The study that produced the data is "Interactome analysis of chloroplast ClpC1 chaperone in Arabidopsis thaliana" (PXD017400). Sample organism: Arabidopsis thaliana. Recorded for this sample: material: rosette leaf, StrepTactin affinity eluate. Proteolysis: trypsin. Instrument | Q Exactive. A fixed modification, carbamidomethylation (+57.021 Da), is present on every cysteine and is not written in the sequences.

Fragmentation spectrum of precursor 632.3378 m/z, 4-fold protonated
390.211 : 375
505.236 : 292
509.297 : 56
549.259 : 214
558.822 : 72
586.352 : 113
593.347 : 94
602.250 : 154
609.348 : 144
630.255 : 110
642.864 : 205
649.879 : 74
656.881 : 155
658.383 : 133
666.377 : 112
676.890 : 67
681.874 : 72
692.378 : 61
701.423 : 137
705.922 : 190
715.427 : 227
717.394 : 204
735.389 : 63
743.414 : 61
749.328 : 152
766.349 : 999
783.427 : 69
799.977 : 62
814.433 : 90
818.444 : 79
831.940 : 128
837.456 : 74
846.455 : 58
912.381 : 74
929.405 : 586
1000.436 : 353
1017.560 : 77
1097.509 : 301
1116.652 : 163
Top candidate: FLNDKVTKAVITVPAYFNDSQR [90%]
Molecular formula: C115H180N30O34; Monoisotopic mass: 2525.3278 Da; Precursor error: -2.3 ppm; Bond coverage: 10 of 21; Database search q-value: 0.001; Measured neutral mass: 2525.322 Da; Order not shown by the fragments: F1-V6, K8-A9, I11-V13, F17-N18, S20-R22
Peak labels:
y3	390.21
y4	505.24
b9++	509.30
y9++	549.26
b10++	558.82
y5-NH3	602.25
b12-H2O++	656.88
b13++	715.43
b6	717.39
y6-NH3	749.33
y6	766.35
b7	818.44
y15-NH3++	846.46
y7-NH3	912.38
y7	929.41
y8	1000.44
b9	1017.56
y9	1097.51
b10	1116.65